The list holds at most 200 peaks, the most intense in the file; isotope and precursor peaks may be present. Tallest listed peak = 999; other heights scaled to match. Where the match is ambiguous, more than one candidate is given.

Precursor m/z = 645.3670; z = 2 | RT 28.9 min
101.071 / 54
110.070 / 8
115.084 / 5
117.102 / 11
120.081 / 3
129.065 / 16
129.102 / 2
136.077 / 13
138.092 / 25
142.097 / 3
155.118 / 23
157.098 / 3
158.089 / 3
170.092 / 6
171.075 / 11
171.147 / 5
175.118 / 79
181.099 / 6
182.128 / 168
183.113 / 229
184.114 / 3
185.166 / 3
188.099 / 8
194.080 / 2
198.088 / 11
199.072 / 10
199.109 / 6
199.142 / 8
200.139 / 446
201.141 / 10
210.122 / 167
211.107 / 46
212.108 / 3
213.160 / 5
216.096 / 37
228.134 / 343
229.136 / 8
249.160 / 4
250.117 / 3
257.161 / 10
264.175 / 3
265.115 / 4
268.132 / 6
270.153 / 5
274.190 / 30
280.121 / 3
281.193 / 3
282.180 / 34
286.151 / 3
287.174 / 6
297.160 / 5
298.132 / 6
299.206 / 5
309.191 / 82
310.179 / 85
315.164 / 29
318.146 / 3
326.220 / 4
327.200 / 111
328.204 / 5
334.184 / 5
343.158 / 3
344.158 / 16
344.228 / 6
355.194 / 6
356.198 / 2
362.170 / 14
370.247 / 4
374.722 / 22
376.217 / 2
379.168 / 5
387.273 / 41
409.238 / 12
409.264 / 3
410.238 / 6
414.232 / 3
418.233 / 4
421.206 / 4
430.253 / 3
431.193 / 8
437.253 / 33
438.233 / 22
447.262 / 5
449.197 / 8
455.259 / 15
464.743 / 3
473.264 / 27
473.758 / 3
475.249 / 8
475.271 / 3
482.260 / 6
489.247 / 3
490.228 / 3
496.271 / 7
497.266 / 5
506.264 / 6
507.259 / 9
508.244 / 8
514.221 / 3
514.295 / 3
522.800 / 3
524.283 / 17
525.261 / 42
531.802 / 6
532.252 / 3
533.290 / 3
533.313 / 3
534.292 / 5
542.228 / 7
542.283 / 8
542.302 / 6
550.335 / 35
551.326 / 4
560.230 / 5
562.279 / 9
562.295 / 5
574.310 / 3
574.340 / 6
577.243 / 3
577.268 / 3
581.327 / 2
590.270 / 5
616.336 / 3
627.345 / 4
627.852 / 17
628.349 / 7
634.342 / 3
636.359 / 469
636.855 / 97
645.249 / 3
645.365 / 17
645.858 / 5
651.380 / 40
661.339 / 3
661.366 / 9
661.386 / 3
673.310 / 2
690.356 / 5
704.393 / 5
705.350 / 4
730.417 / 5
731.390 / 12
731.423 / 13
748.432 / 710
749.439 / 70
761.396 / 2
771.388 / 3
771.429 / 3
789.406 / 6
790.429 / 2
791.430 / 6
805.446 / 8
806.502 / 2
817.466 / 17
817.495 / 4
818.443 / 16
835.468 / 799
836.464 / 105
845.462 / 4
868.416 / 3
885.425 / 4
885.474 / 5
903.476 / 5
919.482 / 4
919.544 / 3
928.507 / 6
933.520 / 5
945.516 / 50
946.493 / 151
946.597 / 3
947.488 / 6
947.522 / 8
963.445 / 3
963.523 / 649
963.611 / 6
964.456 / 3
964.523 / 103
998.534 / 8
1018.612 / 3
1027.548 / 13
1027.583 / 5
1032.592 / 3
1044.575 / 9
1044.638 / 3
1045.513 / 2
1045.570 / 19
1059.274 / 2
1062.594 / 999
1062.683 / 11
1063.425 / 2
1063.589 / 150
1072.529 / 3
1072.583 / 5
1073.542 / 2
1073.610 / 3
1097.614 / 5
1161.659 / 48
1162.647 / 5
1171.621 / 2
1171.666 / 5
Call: QVVQSPTYIVR
P(correct): 0.99
Mods: none | Chemical formula: C58H96N16O17 | Calculated monoisotopic mass: 1288.7139 Da | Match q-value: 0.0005 | Precursor neutral mass: 1288.719 Da | Order taken from the database: none
Assigned peaks: 175.12 -> y1; 274.19 -> y2; 387.27 -> y3; 550.34 -> y4; 651.38 -> y5; 748.43 -> y6; 374.72 -> y6++; 835.47 -> y7; 418.23 -> y7++; 963.52 -> y8; 482.26 -> y8++; 1062.59 -> y9; 531.80 -> y9++; 1161.66 -> y10; 581.33 -> y10++; 228.13 -> b2; 327.20 -> b3; 455.26 -> b4; 542.28 -> b5; 158.09 -> y1-NH3; 257.16 -> y2-NH3; 370.25 -> y3-NH3; 533.31 -> y4-NH3; 634.34 -> y5-NH3; 730.42 -> y6-H2O; 817.47 -> y7-H2O; 818.44 -> y7-NH3; 409.24 -> y7-H2O++; 945.52 -> y8-H2O; 946.49 -> y8-NH3; 473.26 -> y8-H2O++; 473.76 -> y8-NH3++; 1044.58 -> y9-H2O; 1045.57 -> y9-NH3; 522.80 -> y9-H2O++; 210.12 -> b2-H2O; 211.11 -> b2-NH3; 309.19 -> b3-H2O; 310.18 -> b3-NH3; 437.25 -> b4-H2O; 438.23 -> b4-NH3; 524.28 -> b5-H2O; 525.26 -> b5-NH3; 998.53 -> b9-H2O; 1097.61 -> b10-H2O; 101.07 -> a1; 200.14 -> a2; 299.21 -> a3; 514.30 -> a5; 636.36 -> parent-H2O++; 645.37 -> parent++; 171.15 -> internal VV-CO; 181.10 -> internal PT-H2O; 185.17 -> internal IV-CO; 198.09 -> internal QS-H2O; 199.11 -> internal PT; 199.14 -> internal VV; 213.16 -> internal IV; 216.10 -> internal QS; 315.16 -> internal VQS; 344.16 -> internal PTY-H2O; 362.17 -> internal PTY; 414.23 -> internal VVQS; 136.08 -> immonium Y; 201.14 -> a2 M+1; 212.11 -> b2-NH3 M+1; 229.14 -> b2 M+1; 328.20 -> b3 M+1; 636.86 -> parent-H2O++ M+1; 749.44 -> y6 M+1; 836.46 -> y7 M+1; 947.49 -> y8-NH3 M+1; 964.52 -> y8 M+1; 1063.59 -> y9 M+1

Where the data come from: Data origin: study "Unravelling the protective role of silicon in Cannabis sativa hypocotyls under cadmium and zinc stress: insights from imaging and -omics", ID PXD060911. The sample is from Cannabis sativa. Sample details: material: hypocotyl; treatment: cadmium + silicon. Proteins were digested with trypsin. MS instrument: TripleTOF 6600 | fragmentation: CID.